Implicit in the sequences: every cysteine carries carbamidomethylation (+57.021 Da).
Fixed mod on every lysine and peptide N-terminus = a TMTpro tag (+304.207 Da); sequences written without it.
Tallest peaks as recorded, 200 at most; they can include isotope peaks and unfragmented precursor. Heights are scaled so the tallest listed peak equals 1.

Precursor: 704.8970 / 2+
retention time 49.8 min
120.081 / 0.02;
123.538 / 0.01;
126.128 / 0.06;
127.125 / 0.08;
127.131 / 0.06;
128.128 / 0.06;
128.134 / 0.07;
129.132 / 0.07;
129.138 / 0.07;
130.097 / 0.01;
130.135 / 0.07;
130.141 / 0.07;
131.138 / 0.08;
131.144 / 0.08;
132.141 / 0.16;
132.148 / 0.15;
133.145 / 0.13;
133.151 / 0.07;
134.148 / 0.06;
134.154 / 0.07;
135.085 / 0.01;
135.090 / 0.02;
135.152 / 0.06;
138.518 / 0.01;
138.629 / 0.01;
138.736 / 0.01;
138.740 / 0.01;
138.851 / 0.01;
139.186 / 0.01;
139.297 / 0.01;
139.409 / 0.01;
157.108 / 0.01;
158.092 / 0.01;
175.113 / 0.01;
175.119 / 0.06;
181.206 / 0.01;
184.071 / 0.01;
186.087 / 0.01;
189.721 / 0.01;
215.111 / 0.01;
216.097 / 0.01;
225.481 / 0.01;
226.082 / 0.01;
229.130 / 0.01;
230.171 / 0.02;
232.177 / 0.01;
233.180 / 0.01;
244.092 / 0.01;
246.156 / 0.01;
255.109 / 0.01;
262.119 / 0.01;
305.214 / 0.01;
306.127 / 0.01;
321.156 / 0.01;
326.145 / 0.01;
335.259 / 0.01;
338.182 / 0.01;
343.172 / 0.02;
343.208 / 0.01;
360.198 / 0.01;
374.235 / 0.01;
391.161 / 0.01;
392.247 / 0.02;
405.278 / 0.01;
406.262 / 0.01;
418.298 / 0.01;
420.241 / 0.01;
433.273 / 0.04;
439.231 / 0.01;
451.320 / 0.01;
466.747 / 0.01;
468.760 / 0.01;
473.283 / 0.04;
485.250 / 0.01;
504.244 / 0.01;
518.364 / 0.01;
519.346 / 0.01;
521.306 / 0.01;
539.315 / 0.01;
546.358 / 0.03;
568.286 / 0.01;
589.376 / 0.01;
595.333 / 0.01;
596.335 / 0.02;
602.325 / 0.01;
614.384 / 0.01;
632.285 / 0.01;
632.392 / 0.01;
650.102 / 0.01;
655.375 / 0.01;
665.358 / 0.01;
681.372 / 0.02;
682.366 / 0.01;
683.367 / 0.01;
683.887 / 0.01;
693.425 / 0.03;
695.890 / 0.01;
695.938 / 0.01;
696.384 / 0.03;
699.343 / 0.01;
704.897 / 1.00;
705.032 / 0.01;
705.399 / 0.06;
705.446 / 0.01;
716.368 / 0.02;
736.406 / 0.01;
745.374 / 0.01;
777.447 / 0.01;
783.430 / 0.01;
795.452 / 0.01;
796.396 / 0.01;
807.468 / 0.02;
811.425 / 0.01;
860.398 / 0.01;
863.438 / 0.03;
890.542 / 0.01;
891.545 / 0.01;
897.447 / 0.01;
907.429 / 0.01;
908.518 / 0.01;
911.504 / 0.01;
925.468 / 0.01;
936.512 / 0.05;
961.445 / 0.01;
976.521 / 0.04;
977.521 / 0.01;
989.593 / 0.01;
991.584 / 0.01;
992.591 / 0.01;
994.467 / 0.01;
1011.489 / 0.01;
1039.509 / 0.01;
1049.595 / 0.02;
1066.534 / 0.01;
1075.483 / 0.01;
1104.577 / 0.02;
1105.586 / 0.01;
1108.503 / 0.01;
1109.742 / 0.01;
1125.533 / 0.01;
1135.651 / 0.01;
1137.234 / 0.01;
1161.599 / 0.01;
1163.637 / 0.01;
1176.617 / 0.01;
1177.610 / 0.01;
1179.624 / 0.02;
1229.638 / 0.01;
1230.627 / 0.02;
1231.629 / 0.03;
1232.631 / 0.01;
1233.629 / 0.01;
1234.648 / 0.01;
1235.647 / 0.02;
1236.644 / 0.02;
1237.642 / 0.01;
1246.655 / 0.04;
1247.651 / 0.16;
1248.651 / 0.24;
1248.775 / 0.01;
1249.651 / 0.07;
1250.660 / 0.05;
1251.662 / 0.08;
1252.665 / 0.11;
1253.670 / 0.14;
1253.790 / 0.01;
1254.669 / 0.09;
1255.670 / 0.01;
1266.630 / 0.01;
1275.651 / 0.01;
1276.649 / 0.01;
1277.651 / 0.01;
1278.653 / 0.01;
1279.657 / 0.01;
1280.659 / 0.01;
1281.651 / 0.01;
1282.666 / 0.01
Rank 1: QLFNEINAR 99%
Modifications: only the fixed ones
Molecular formula: C56[13C]7H102N16[15N]2O18
Mass error: -0.0 ppm
Matched intensity: 63%
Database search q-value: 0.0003
Neutral mass: 1407.779 Da
Fragment annotation:
120.081 → imm F
126.128 → tag reporter
127.125 → tag reporter
127.131 → tag reporter
128.128 → tag reporter
128.134 → tag reporter
129.132 → tag reporter
129.138 → tag reporter
130.135 → tag reporter
130.141 → tag reporter
131.138 → tag reporter
131.144 → tag reporter
132.141 → tag reporter
132.148 → tag reporter
133.145 → tag reporter
133.151 → tag reporter
134.148 → tag reporter
134.154 → tag reporter
135.152 → tag reporter
157.108 → y1-H2O
158.092 → y1-NH3
175.119 → y1
229.130 → y2-NH3
246.156 → y2
305.214 → tag ion
343.172 → y3-NH3
360.198 → y3
391.161 → int(FNE)
405.278 → a1
433.273 → b1
473.283 → y4
504.244 → int(LFNE)
518.364 → a2
546.358 → b2
602.325 → y5
693.425 → b3
695.890 → precursor-H2O++
696.384 → precursor-NH3++
699.343 → y6-NH3
704.897 → precursor++
705.399 → precursor++ isotope
716.368 → y6
807.468 → b4
863.438 → y7
908.518 → a5
936.512 → b5
976.521 → y8
977.521 → y8 isotope
1049.595 → b6
1163.637 → b7

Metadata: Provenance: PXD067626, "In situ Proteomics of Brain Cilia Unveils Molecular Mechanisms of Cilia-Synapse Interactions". This one is from Mus musculus. Recorded for this sample: extract: streptavidin-enriched biotinylated proteins; fraction: fraction 7. The protease used was trypsin. These are HCD spectra.